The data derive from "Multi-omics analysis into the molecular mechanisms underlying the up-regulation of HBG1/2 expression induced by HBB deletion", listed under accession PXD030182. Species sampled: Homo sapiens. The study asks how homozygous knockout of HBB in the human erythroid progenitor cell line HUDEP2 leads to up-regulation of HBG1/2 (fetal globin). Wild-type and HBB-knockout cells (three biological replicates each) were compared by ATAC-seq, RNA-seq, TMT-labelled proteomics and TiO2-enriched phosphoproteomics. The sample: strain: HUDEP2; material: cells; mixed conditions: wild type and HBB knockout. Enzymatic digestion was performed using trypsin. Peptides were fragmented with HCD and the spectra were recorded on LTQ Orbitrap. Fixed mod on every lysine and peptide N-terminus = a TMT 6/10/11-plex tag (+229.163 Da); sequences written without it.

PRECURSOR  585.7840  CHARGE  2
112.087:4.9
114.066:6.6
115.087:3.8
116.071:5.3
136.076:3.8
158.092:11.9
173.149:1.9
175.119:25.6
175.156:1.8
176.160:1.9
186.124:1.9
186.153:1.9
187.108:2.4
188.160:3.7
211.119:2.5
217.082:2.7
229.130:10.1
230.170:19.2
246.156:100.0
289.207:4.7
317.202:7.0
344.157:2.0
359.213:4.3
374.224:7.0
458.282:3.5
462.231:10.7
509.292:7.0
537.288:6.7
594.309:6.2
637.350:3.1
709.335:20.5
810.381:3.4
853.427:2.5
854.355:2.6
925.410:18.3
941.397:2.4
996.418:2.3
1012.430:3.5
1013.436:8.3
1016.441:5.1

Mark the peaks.
112.087 [imm R-NH3] | 136.076 [imm Y] | 158.092 [y1-NH3] | 175.119 [y1] | 217.082 [int. DT] | 229.130 [y2-NH3] | 230.170 [whole tag] | 246.156 [y2] | 289.207 [a1] | 317.202 [b1] | 344.157 [y3-NH3] | 374.224 [b2] | 462.231 [y4] | 509.292 [a3] | 537.288 [b3] | 594.309 [b4] | 709.335 [b5] | 810.381 [b6] | 925.410 [b7]

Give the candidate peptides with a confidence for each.
SGYGDTDAR - near certain

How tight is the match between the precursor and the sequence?
The error is +1.6 ppm, given a calculated m/z of 585.7831.

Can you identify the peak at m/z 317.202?
m/z 317.202 is due to b1, that is, the first residue (S), charge 1+.

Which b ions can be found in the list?
b1, b2, b3, b4, b5, b6 and b7.